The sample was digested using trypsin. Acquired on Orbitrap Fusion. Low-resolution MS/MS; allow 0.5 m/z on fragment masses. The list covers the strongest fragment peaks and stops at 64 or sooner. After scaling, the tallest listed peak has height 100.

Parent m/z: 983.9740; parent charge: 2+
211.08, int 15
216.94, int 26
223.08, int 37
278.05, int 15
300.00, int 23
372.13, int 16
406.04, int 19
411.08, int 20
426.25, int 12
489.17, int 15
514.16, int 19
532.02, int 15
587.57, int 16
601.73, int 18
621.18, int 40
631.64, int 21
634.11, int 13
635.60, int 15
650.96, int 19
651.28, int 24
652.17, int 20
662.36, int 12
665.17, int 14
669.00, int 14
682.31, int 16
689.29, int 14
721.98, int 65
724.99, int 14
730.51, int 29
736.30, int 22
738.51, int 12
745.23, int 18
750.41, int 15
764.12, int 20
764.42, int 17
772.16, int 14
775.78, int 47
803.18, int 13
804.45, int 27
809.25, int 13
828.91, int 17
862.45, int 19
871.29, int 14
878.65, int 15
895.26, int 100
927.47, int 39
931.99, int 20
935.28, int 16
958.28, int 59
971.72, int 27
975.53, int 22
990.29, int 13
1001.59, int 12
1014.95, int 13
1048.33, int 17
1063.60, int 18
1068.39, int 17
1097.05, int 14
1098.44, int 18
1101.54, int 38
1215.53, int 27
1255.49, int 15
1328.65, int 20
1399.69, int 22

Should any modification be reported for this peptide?
No, none to report.

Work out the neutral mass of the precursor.
The expression (m/z − 1.00728) × 2 evaluates to 1965.933 Da.

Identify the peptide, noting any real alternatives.
* SYDTTALNSSYLYNQVK: 0.99

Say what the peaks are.
651.28 (y5), 764.42 (y6 +L), 927.47 (y7 +Y), 1101.54 (y9 +SS), 1215.53 (y10 +N), 1328.65 (y11 +L), 1399.69 (y12 +A), 621.18 (b6-H2O), 223.08 (a2)

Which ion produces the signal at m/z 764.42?
m/z 764.42 is assigned as y6, that is, the last 6 residues (LYNQVK), charge 1+.